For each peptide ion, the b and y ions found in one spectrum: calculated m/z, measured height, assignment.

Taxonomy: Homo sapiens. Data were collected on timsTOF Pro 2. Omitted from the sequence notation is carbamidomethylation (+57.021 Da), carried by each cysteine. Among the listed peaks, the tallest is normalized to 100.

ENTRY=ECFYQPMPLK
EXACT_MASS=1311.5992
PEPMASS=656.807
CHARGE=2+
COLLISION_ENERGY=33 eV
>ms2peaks
357.250 ; intensité 100.0 y3,
585.343 ; intensité 87.6 y5,
1023.533 ; intensité 52.9 y8,
876.465 ; intensité 50.4 y7,
437.149 ; intensité 39.7 b3,
290.081 ; intensité 32.2 b2,
600.212 ; intensité 25.6 b4,
713.401 ; intensité 17.4 y6,
488.290 ; intensité 9.1 y4
$$$$

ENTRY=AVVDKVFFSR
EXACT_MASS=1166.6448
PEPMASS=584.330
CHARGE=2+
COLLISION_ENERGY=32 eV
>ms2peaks
513.303 ; intensité 100.0 b5,
783.451 ; intensité 86.8 y6,
556.288 ; intensité 83.0 y4,
997.547 ; intensité 75.5 y8,
612.372 ; intensité 47.2 b6,
655.356 ; intensité 22.6 y5,
898.478 ; intensité 20.8 y7
$$$$

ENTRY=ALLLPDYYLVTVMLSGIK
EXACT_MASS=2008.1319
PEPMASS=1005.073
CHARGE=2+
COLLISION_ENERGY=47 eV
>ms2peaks
947.559 ; intensité 100.0 y9,
411.297 ; intensité 98.4 b4,
298.213 ; intensité 95.2 b3,
1598.850 ; intensité 87.3 y14,
648.375 ; intensité 73.0 y6,
1060.643 ; intensité 61.9 y10,
404.250 ; intensité 42.8 y4,
1223.707 ; intensité 17.5 y11,
848.491 ; intensité 15.9 y8
$$$$

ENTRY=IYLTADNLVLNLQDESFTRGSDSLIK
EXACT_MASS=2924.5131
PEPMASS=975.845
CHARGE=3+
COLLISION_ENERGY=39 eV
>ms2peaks
1182.606 ; intensité 100.0 y21^2,
460.313 ; intensité 76.7 y4,
905.453 ; intensité 76.7 y16^2,
904.477 ; intensité 71.1 b8,
562.309 ; intensité 66.7 y10^2,
390.239 ; intensité 52.2 b3,
1011.529 ; intensité 48.9 y18^2,
1210.643 ; intensité 45.6 y11,
961.995 ; intensité 42.2 y17^2,
1268.648 ; intensité 42.2 y23^2,
360.200 ; intensité 38.9 y7^2,
491.286 ; intensité 38.9 b4,
1218.124 ; intensité 33.3 y22^2,
277.155 ; intensité 31.1 b2,
677.350 ; intensité 30.0 b6,
1003.546 ; intensité 28.9 b9,
791.393 ; intensité 27.8 b7,
1325.190 ; intensité 23.3 y24^2,
562.324 ; intensité 22.2 b5,
1125.092 ; intensité 12.2 y20^2,
1068.071 ; intensité 11.1 y19^2,
1233.611 ; intensité 11.1 b22^2
$$$$

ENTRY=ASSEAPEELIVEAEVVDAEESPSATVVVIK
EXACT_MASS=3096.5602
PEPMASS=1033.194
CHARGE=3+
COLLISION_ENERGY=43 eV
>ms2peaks
375.151 ; intensité 100.0 b4,
1326.642 ; intensité 77.4 b13,
565.327 ; intensité 72.6 y11^2,
446.188 ; intensité 64.5 b5,
1027.494 ; intensité 50.0 b10,
1444.753 ; intensité 48.4 y14,
729.487 ; intensité 45.2 y7,
913.572 ; intensité 43.5 y9,
1329.726 ; intensité 38.7 y13,
359.265 ; intensité 16.1 y3,
1129.646 ; intensité 16.1 y11
$$$$

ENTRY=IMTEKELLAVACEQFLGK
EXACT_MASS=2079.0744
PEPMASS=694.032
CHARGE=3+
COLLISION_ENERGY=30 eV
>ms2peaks
441.213 ; intensité 100.0 y7^2,
515.286 ; intensité 75.3 b9^2,
881.419 ; intensité 68.8 y7,
564.820 ; intensité 62.4 b10^2,
1051.524 ; intensité 58.1 y9,
476.731 ; intensité 54.8 y8^2,
526.266 ; intensité 50.5 y9^2,
475.222 ; intensité 48.4 b4,
561.784 ; intensité 48.4 y10^2,
600.339 ; intensité 44.1 b11^2,
1128.633 ; intensité 39.8 b10,
958.528 ; intensité 38.7 b8,
918.482 ; intensité 31.2 y16^2,
845.444 ; intensité 29.0 b7,
984.002 ; intensité 29.0 y17^2,
464.287 ; intensité 25.8 y4,
721.388 ; intensité 25.8 y6,
1029.565 ; intensité 25.8 b9,
245.132 ; intensité 24.7 b2,
479.768 ; intensité 24.7 b8^2,
592.345 ; intensité 23.7 y5,
952.456 ; intensité 23.7 y8,
882.439 ; intensité 22.6 b15^2,
423.225 ; intensité 21.5 b7^2,
732.360 ; intensité 15.1 b6,
603.317 ; intensité 11.8 b5,
867.958 ; intensité 11.8 y15^2,
1122.561 ; intensité 11.8 y10,
1199.670 ; intensité 10.8 b11
$$$$

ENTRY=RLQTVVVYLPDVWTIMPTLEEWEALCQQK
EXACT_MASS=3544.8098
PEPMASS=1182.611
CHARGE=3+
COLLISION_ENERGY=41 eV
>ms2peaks
480.287 ; intensité 100.0 b8^2,
1631.773 ; intensité 68.3 y13,
785.443 ; intensité 63.4 b13^2,
816.390 ; intensité 63.4 y13^2,
692.403 ; intensité 61.0 b12^2,
796.504 ; intensité 57.3 b7,
1191.546 ; intensité 57.3 y9,
598.367 ; intensité 56.1 b5,
536.829 ; intensité 54.9 b9^2,
1072.651 ; intensité 54.9 b9,
403.230 ; intensité 47.6 y3,
1057.079 ; intensité 47.6 b18^2,
1284.731 ; intensité 47.6 b11,
1320.589 ; intensité 42.7 y10,
563.261 ; intensité 41.5 y4,
835.967 ; intensité 40.2 b14^2,
892.509 ; intensité 35.4 b15^2,
1237.590 ; intensité 35.4 y20^2,
1375.664 ; intensité 35.4 y22^2,
1569.879 ; intensité 34.2 b13,
876.424 ; intensité 32.9 y7,
676.345 ; intensité 31.7 y5,
881.911 ; intensité 29.3 y14^2,
1178.143 ; intensité 29.3 b20^2,
642.869 ; intensité 28.1 b11^2,
959.567 ; intensité 28.1 b8,
747.382 ; intensité 24.4 y6,
1574.790 ; intensité 15.9 y26^2,
938.453 ; intensité 13.4 y15^2,
1383.799 ; intensité 13.4 b12,
1492.286 ; intensité 13.4 b25^2,
958.029 ; intensité 12.2 b16^2,
1294.132 ; intensité 12.2 y21^2,
1400.225 ; intensité 12.2 b23^2
$$$$

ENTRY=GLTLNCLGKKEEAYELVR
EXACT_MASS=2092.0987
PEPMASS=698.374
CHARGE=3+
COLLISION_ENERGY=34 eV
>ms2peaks
911.480 ; intensité 100.0 y15^2,
854.938 ; intensité 79.1 y14^2,
543.310 ; intensité 73.2 b10^2,
607.832 ; intensité 60.4 b11^2,
962.004 ; intensité 55.8 y16^2,
797.917 ; intensité 52.3 y13^2,
1321.711 ; intensité 51.2 y11,
516.314 ; intensité 50.0 y4,
717.901 ; intensité 50.0 y12^2,
272.160 ; intensité 48.8 b3,
659.318 ; intensité 48.8 b6,
387.271 ; intensité 43.0 y3,
1136.595 ; intensité 43.0 y9,
879.457 ; intensité 39.5 y7,
750.414 ; intensité 32.6 y6,
960.001 ; intensité 32.6 b17^2,
1434.795 ; intensité 30.2 y12,
1008.500 ; intensité 25.6 y8,
679.377 ; intensité 24.4 y5,
385.245 ; intensité 16.3 b4,
568.801 ; intensité 14.0 y9^2
$$$$